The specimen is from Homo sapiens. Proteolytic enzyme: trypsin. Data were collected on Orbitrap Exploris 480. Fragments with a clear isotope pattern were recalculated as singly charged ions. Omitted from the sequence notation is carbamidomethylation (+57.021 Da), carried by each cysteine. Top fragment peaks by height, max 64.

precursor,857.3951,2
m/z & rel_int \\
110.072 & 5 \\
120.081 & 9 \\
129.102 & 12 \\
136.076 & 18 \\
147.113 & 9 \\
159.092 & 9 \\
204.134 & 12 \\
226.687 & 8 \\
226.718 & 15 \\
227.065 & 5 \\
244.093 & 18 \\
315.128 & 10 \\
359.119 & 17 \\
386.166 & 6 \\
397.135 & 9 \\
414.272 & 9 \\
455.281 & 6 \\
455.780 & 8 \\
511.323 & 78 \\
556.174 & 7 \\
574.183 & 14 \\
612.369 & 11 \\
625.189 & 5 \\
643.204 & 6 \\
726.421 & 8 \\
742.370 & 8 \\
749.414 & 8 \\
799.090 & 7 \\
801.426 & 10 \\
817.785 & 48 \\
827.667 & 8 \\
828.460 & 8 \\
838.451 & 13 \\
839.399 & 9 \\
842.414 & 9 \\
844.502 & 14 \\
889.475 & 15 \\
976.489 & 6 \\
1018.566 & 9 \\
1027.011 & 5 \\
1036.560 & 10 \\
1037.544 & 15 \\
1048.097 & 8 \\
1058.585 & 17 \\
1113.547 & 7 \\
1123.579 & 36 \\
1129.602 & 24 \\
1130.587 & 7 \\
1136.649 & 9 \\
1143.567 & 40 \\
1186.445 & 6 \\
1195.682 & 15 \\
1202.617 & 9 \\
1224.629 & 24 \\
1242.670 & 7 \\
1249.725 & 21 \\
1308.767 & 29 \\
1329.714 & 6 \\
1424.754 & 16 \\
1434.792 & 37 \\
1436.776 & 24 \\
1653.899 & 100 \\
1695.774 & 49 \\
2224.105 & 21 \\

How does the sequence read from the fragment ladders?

The precursor m/z of 857.3951 at charge 2+ translates to a neutral mass of 1712.776 Da.

From the C-terminus, the y series, with water plus one proton (19.018) as its origin:
y1 147.113: +128.095 = K
y2 204.134: +57.021 = G
y4 414.272: +210.138 = a gap that fits L/I + P (order open)
y5 511.323: +97.051 = P
y6 612.369: +101.046 = T
y7 726.421: +114.052 = N
y8 889.475: +163.054 = Y
y9 1036.560: +147.085 = F
y10 1123.579: +87.019 = S
y11 1224.629: +101.050 = T
From the last y ion to the intact peptide (MH+): 489.15 = an open gap

In the b series, reading runs from the N-terminus and begins at a proton (1.007):
b2 244.093: +243.086 = a gap that fits D + Q, or E + N, or G + W (order open)
b3 359.119: +115.026 = D

Joining the ladders at b 359.119 and y 1224.629: 131.04 = M

That gives [243.086]DMTSFYNTP[210.138]GK; these steps do not settle the rest.

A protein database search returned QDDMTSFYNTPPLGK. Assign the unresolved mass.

243.086: QD, 243.086 by calculation
210.138: PL, 210.137 by calculation
Peptide mass: 1712.772 Da (calculated).

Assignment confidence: near certain
Annotation:
F immonium	120.08
y1-18	129.10
Y immonium	136.08
y1	147.11
y2	204.13
b2-17	227.07
b2	244.09
b3	359.12
y4	414.27
y5	511.32
b5-17	574.18
y6	612.37
y7	726.42
y8	889.48
y9	1036.56
y10	1123.58
b10-17	1186.45
y11	1224.63